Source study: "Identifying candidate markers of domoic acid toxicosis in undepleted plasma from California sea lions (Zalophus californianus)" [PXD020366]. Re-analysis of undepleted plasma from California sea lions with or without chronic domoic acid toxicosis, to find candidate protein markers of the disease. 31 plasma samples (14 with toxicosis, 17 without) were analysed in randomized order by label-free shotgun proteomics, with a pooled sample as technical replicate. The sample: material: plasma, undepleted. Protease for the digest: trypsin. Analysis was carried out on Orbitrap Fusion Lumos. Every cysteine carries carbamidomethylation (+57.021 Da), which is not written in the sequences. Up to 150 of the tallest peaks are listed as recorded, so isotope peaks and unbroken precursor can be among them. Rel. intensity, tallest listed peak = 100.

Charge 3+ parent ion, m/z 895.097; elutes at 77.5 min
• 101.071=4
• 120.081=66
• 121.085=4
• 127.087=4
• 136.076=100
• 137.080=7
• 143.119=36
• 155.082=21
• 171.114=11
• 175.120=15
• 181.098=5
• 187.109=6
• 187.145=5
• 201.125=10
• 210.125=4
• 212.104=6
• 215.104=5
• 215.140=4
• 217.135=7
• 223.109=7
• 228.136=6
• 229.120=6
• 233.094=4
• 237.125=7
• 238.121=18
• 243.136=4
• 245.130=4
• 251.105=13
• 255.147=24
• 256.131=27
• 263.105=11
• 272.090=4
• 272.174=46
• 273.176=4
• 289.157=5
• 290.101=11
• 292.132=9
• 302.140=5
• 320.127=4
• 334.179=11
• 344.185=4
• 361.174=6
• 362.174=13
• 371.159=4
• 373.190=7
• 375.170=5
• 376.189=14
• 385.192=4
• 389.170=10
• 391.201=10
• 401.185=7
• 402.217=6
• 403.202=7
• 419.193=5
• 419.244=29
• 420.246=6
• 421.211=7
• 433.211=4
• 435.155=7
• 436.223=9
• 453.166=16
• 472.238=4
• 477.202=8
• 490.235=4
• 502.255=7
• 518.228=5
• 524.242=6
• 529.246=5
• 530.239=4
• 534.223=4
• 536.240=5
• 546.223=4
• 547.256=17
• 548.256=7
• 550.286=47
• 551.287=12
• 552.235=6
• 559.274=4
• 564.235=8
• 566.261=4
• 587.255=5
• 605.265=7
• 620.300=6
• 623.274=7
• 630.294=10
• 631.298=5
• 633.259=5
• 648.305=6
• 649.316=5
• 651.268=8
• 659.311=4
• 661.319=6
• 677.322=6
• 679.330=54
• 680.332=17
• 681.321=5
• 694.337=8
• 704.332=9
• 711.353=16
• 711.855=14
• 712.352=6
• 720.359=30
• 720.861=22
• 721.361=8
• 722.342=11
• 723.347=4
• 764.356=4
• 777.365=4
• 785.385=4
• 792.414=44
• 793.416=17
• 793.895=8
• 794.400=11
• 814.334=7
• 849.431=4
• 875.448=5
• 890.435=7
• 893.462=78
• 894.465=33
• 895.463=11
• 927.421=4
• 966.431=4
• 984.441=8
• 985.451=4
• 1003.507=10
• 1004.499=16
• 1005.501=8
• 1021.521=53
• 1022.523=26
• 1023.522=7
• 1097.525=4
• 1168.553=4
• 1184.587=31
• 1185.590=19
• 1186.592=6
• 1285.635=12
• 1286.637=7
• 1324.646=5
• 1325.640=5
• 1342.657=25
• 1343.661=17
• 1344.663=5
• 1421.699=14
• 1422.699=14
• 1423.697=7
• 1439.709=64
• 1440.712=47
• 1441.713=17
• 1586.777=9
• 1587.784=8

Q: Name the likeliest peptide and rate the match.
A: GIYSSDVFDIFPGTYQTLEMFPR (prob. 98%)

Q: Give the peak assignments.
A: 136.08 (Imm-Y) | 893.46 (y7+) | 120.08 (Imm-F) | 1439.71 (y12+) | 679.33 (y5+) | 1021.52 (y8+) | 550.29 (y4+) | 1440.71 (y12+ 13C) | 272.17 (y2+) | 792.41 (y6+) | 143.12 (a2+) | 894.47 (y7+ 13C) | 1184.59 (y9+) | 720.36 (y12++) | 419.24 (y3+) | 256.13 (internal PGT) | 1022.52 (y8+ 13C) | 1342.66 (y11+) | 255.15 (y2-NH3+) | 720.86 (y12++ 13C) | 155.08 (internal PG) | 1185.59 (y9+ 13C) | 238.12 (internal PGT-H2O) | 1343.66 (y11+ 13C) | 1441.71 (y12+ 13C2) | 680.33 (y5+ 13C) | 793.42 (y6+ 13C) | 547.26 (internal PGTYQ) | 1004.50 (y8-NH3+) | 711.35 (y12-H2O++) | 453.17 (internal YSSD) | 175.12 (y1+) | 1421.70 (y12-H2O+) | 1422.70 (y12-H2O+ 13C) | 711.86 (y12-H2O++ 13C) | 376.19 (internal FDI) | 251.11 (internal YS) | 362.17 (internal DVF) | 551.29 (y4+ 13C) | 1285.64 (y10+) | 334.18 (b3+) | 722.34 (b7+) | 794.40 (y13++ 13C) | 263.11 (internal FD) | 171.11 (b2+) | 895.46 (y7+ 13C2) | 290.10 (internal SSD) | 389.17 (internal SSDV) | 1003.51 (y8-H2O+) | 201.13 (internal DI-CO) | 292.13 (internal YQ) | 1586.78 (y13+) | 704.33 (b7-H2O+) | 984.44 (b9+) | 477.20 (internal DVFD) | 721.36 (y12++ 13C2) | 793.90 (y13++) | 1005.50 (y8-NH3+ 13C) | 1587.78 (y13+ 13C) | 217.14 (internal FP-CO) | 1023.52 (y8+ 13C2) | 1286.64 (y10+ 13C) | 403.20 (b4-H2O+) | 623.27 (b6+) | 605.27 (b6-H2O+) | 548.26 (internal PGTYQ 13C) | 223.11 (internal YS-CO) | 137.08 (Imm-Y 13C) | 421.21 (b4+) | 502.26 (y8-H2O++) | 1423.70 (y12-H2O+ 13C2) | 648.31 (internal PGTYQT) | 712.35 (y12-H2O++ 13C2) | 1186.59 (y9+ 13C2) | 402.22 (y3-NH3+) | 187.11 (internal DV-CO) | 229.12 (internal DI) | 661.32 (y5-H2O+) | 420.25 (y3+ 13C) | 1344.66 (y11+ 13C2) | 187.15 (internal TL-CO) | 419.19 (internal PGTY) | 875.45 (y7-H2O+) | 215.10 (internal DV) | 1325.64 (y11-NH3+) | 1324.65 (y11-H2O+) | 233.09 (internal YS-H2O) | 985.45 (b9+ 13C) | 243.14 (internal LE) | 966.43 (b9-H2O+) | 785.39 (y13-NH3++) | 245.13 (internal FP) | 121.09 (Imm-F 13C) | 723.35 (b7+ 13C) | 215.14 (internal TL) | 272.09 (internal SSD-H2O) | 101.07 (Imm-Q) | 1097.53 (b10+) | 273.18 (y2+ 13C) | 490.24 (b5-H2O+) | 127.09 (internal PG-CO) | 210.13 (y3++) | 344.19 (internal TLE)